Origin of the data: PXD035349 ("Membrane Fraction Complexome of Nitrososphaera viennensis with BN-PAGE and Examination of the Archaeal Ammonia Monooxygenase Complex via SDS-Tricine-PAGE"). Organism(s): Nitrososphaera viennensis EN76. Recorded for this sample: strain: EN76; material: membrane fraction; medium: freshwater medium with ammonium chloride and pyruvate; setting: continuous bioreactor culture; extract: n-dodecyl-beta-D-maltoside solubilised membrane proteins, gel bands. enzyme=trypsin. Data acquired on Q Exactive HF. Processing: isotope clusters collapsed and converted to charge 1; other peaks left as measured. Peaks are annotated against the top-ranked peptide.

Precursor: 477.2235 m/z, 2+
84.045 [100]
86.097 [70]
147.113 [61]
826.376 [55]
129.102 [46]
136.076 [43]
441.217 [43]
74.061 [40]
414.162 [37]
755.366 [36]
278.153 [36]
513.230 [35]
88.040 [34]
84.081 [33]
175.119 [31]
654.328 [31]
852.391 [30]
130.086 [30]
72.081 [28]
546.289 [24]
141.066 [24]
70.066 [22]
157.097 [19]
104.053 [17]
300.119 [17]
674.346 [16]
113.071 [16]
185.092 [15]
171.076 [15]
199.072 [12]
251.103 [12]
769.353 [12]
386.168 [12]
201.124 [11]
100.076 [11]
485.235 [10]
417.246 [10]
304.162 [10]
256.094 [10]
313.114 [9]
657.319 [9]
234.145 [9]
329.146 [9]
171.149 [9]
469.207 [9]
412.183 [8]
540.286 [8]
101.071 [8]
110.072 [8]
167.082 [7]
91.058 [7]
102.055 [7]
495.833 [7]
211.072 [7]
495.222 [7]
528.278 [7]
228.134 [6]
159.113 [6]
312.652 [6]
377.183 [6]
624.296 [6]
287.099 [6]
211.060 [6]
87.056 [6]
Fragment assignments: imm V at 72.08; imm T at 74.06; imm K-17 at 84.08; imm N at 87.06; imm D at 88.04; a1 at 100.08; imm M at 104.05; y1-18 at 129.10; y1-17 at 130.09; imm Y at 136.08; y1 at 147.11; a2 at 157.10; b2-18 at 167.08; b2 at 185.09; y2 at 278.15; int. GDN at 287.10; b3 at 300.12; int. DNV at 329.15; int. NVY at 377.18; a4 at 386.17; b4 at 414.16; y3 at 441.22; a5 at 485.24; b5-18 at 495.22; b5 at 513.23; y4 at 540.29; y5 at 654.33; y6 at 769.35; y7 at 826.38
Matches: {"[Delta:H(2)C(2)]-TGDNVYMK": "90%"}
Calculated monoisotopic mass: 952.4324 Da
Precursor error: +0.0 ppm
Intensity explained: 55%
Bonds covered: 7 of 7
From protein: Uncharacterized protein (NVIE_016740, A0A060HS03)
Protein positions: 1046-1053
Precursor neutral mass: 952.432 Da
Residues the ladder does not order: none